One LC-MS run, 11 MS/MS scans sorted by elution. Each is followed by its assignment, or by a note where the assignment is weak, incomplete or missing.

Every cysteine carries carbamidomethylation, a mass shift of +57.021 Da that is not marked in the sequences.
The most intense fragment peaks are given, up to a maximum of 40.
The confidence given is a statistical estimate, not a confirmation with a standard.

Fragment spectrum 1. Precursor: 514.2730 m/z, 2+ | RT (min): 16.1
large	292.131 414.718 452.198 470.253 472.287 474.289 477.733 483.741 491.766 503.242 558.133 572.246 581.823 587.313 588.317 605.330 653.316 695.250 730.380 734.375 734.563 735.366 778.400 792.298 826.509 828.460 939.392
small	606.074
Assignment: VGHFDPVTR
Estimated confidence: more likely than not, 80%
Next best: anything else, less likely, 20%
Ions assigned: [(472.287, "y(4)"), (587.313, "y(5)"), (734.375, "y(6)"), (653.316, "b(6)")]

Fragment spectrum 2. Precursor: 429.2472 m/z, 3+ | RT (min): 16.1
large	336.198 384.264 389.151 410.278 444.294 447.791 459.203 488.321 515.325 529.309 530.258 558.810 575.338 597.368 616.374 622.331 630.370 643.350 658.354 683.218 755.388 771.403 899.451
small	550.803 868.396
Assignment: KAAISGENAGLVR
Estimated confidence: more likely than not, 65%
Next best: anything else, less likely, 35%
Ions assigned: [(444.294, "y(4)"), (515.325, "y(5)"), (384.264, "b(4)"), (771.403, "b(8)"), (899.451, "b(10)")]

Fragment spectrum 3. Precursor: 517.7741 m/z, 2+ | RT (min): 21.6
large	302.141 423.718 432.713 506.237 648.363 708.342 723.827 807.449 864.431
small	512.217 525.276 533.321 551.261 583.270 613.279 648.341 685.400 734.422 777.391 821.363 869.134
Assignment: GLSEDVSISK
Estimated confidence: highly likely, 85%
Next best: anything else, less likely, 15%
Error: +4.3 ppm
Bond coverage: 4 of 9
Residues whose order the peaks leave open: G1-L2, V6-K10
Ions assigned: [(533.321, "y(5)"), (648.363, "y(6)"), (777.391, "y(7)"), (864.431, "y(8)"), (432.713, "y(8)^2"), (423.718, "y(8)-18^2"), (583.270, "b(6)-18")]

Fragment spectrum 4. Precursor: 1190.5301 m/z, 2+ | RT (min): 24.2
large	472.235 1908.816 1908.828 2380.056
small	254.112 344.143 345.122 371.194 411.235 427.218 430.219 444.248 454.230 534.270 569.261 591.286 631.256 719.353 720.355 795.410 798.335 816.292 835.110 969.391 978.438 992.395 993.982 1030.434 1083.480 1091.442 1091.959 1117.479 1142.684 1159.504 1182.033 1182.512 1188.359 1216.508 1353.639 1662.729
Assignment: VVDGTPCSPDSTSVCVQGQCVK
Estimated confidence: highly likely, 90%
Error: -2.0 ppm
Bond coverage: 7 of 21
Residues whose order the peaks leave open: V1-G4, P6-T12, S13-V14, C15-V16, Q19-K22
Ions assigned: [(534.270, "y(4)"), (591.286, "y(5)"), (719.353, "y(6)"), (978.438, "y(8)"), (1908.828, "y(17)"), (371.194, "b(4)"), (472.235, "b(5)"), (1216.508, "b(12)"), (454.230, "b(5)-18"), (798.335, "b(8)-18"), (1182.033, "parent-17^2"), (2380.056, "parent"), (345.122, "PCS internal")]

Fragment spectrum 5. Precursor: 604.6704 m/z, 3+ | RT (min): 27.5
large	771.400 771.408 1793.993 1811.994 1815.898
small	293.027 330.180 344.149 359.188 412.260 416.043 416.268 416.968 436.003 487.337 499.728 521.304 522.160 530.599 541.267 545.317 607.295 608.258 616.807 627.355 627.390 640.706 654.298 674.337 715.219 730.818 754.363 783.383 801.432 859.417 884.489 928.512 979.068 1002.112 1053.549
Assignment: EAKETLQKLPEEIQR
Estimated confidence: highly likely, 90%
Error: +5.8 ppm
Bond coverage: 5 of 14
Residues whose order the peaks leave open: E1-T5, L6-K8, I13-R15
Ions assigned: [(416.268, "y(3)"), (674.337, "y(5)"), (771.400, "y(6)"), (884.489, "y(7)"), (627.355, "y(10)^2"), (928.512, "b(8)"), (521.304, "b(9)^2"), (754.363, "y(6)-17"), (541.267, "b(5)-18"), (783.383, "b(7)-17"), (1811.994, "parent")]

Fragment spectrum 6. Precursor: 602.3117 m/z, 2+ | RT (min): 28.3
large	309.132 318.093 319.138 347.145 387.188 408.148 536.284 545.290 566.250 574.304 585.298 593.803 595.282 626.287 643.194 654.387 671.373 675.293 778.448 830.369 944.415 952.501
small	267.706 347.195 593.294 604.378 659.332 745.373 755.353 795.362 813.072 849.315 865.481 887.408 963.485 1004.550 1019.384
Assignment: GGHSSSLFGNIK
Estimated confidence: almost certain, 99%
Error: +3.7 ppm
Bond coverage: 8 of 11
Residues whose order the peaks leave open: S6-L7, I11-K12
Ions assigned: [(778.448, "y(7)"), (865.481, "y(8)"), (952.501, "y(9)"), (545.290, "y(10)^2"), (626.287, "b(7)"), (387.188, "b(8)^2"), (830.369, "b(9)"), (944.415, "b(10)"), (536.284, "y(10)-18^2"), (755.353, "b(8)-18"), (593.294, "parent-18^2"), (593.803, "parent-17^2"), (319.138, "FGN internal")]

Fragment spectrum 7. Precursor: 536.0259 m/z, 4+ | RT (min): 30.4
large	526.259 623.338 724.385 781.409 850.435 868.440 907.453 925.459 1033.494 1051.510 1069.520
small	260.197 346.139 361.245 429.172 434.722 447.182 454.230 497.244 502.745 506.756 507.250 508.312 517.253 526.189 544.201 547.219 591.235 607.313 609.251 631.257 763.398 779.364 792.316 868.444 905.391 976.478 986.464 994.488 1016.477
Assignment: GETGAVGAPGAPGPPGSPGPAGPTGK
Estimated confidence: about even, 60%
Next best: anything else, about even, 40%
Ions assigned: [(781.409, "y(9)"), (868.444, "y(10)"), (434.722, "y(10)^2"), (925.459, "y(11)"), (763.398, "y(9)-18"), (850.435, "y(10)-18"), (907.453, "y(11)-18"), (454.230, "y(11)-18^2"), (497.244, "b(6)-18"), (779.364, "b(10)-18")]

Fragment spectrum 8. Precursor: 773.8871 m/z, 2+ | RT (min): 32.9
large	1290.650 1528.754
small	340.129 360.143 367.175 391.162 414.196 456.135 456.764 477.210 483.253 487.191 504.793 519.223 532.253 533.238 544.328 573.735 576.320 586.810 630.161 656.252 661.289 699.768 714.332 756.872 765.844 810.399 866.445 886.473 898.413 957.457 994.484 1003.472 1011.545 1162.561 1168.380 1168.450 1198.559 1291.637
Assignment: QQQFENLDQQLR
Estimated confidence: more likely than not, 65%
Next best: anything else, less likely, 35%
Ions assigned: [(544.328, "y(4)"), (886.473, "y(7)"), (1290.650, "y(10)"), (532.253, "b(4)"), (661.289, "b(5)"), (367.175, "b(3)-18")]

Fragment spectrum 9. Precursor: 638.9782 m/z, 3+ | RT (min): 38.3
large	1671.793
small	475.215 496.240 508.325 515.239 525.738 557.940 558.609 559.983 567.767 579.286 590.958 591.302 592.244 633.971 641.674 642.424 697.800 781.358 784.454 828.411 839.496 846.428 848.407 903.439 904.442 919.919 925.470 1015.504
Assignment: KDSFFLDLSCEKSNPK
Estimated confidence: about even, 60%
Next best: anything else, about even, 40%
Ions assigned: [(475.215, "y(8)^2"), (557.940, "y(14)^3"), (1671.793, "b(14)")]

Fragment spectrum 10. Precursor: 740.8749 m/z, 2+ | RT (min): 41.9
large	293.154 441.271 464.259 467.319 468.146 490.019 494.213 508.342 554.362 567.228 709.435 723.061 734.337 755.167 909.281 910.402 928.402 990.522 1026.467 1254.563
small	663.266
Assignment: LLDLVQQSCNYK
Estimated confidence: about even, 50%
Next best: anything else, about even, 50%
Ions assigned: [(1026.467, "y(8)"), (1254.563, "y(10)"), (554.362, "b(5)"), (293.154, "y(2)-17"), (567.228, "y(4)-17"), (441.271, "LDLV internal")]

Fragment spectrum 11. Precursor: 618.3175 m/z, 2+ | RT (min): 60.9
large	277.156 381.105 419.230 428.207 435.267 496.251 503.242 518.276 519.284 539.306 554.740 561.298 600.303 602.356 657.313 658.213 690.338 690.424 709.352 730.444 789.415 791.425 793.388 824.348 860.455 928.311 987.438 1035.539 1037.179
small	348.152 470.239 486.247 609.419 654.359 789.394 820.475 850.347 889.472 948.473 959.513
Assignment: EAFVVEEWVK
Estimated confidence: more likely than not, 80%
Next best: anything else, less likely, 20%
Ions assigned: [(561.298, "y(4)"), (690.338, "y(5)"), (789.415, "y(6)"), (1035.539, "y(8)"), (518.276, "y(8)^2"), (348.152, "b(3)"), (657.313, "b(6)-18")]

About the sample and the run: Protease: trypsin. MS used: Q Exactive.